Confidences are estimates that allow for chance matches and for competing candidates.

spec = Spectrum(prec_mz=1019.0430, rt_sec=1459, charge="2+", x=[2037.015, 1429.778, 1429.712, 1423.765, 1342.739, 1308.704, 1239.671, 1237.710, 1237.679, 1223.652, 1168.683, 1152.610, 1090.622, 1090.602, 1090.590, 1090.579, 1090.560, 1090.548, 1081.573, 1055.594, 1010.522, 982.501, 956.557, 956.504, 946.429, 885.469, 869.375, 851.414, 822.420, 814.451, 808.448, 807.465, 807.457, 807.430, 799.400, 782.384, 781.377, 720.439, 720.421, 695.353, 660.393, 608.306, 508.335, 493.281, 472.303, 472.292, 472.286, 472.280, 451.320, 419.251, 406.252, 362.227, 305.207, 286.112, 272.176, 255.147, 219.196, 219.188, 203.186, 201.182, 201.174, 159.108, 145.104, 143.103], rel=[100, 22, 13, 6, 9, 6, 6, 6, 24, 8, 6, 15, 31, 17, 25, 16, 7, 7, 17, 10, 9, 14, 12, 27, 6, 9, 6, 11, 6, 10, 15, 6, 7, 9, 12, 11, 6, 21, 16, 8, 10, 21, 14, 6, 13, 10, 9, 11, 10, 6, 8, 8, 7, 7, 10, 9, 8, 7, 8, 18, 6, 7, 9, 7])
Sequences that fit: {"[+304.2054]-TSDSSSLVAAGGLDSLPR": "99%"}
Formula: C78[13C]7H145N24[15N]O32; Precursor mass error: +1.1 ppm; Explained intensity: 30%; Bonds covered: 10 of 17; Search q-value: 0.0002; Stretches of unproven order: T1-D3, G11-D14, S15-L16, P17-R18
Peak assignments: [(272.176, "y2 +PR"), (472.286, "y4 +SL"), (814.451, "y8"), (885.469, "y9 +A"), (956.504, "y10 +A"), (1055.594, "y11 +V"), (1168.683, "y12 +L"), (1342.739, "y14 +SS"), (1429.778, "y15 +S"), (695.353, "b4"), (782.384, "b5 +S"), (982.501, "b7 +SL"), (1081.573, "b8 +V"), (1152.610, "b9 +A"), (1223.652, "b10 +A"), (255.147, "y2-NH3"), (1237.679, "y13-H2O"), (851.414, "b6-H2O"), (1010.522, "precursor-NH3++")]

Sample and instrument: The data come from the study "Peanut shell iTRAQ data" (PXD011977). Taxon: Arachis hypogaea. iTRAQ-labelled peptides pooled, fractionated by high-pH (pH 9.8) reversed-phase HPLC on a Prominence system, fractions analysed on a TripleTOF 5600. Protease: trypsin. Instrument used: TripleTOF 5600.